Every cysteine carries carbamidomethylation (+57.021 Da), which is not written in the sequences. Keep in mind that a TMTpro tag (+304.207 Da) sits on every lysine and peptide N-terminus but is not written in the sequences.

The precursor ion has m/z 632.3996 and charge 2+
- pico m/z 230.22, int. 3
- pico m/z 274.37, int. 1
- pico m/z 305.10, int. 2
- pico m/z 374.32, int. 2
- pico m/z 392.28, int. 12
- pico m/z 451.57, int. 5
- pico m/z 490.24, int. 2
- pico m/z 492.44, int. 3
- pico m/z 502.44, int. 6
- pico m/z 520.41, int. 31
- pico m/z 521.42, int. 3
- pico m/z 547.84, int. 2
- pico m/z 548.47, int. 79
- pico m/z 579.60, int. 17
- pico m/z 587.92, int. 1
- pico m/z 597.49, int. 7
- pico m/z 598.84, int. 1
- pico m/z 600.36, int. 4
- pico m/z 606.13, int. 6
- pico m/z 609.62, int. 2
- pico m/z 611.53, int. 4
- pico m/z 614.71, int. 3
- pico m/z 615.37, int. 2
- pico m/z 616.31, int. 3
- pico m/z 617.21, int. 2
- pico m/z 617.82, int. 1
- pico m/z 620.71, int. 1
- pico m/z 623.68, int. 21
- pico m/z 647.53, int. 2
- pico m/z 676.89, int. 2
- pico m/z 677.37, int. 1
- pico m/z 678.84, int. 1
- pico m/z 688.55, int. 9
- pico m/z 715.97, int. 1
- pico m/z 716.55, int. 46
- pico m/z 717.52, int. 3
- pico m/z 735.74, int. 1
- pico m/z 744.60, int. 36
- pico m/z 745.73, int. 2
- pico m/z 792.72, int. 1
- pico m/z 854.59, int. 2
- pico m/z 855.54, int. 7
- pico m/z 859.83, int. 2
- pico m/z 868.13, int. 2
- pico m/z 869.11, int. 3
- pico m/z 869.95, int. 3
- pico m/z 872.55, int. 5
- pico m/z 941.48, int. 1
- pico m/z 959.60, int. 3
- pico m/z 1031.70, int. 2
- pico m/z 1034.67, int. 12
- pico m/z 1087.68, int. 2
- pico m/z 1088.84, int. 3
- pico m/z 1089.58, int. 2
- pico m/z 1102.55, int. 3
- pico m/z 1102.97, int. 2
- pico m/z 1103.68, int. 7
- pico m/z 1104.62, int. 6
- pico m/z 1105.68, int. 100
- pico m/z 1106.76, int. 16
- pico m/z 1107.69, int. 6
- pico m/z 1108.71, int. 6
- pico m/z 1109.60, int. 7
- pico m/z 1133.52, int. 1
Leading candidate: SVPAGPK
Certainty: less likely, 35%
Could also be: VSPAGPK - less likely, 30%
Measured neutral mass: 1262.785 Da
Peak annotations, assuming the first:
  392.28 b1
  548.47 y2
  623.68 p-H2O++
  688.55 a5
  716.55 b5
  717.52 b5 isotope
  855.54 y6-NH3
  872.55 y6

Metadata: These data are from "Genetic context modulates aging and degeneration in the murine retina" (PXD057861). Source species: Mus musculus. Recorded for this sample: material: retina; mixed conditions: nine mouse strains at 4, 12 and 18 months, both sexes, plus pooled carrier channel. Protein digestion was performed with trypsin. Instrument: Orbitrap Eclipse; fragmentation: CID. The fragment scans are low resolution (about ±0.5 m/z).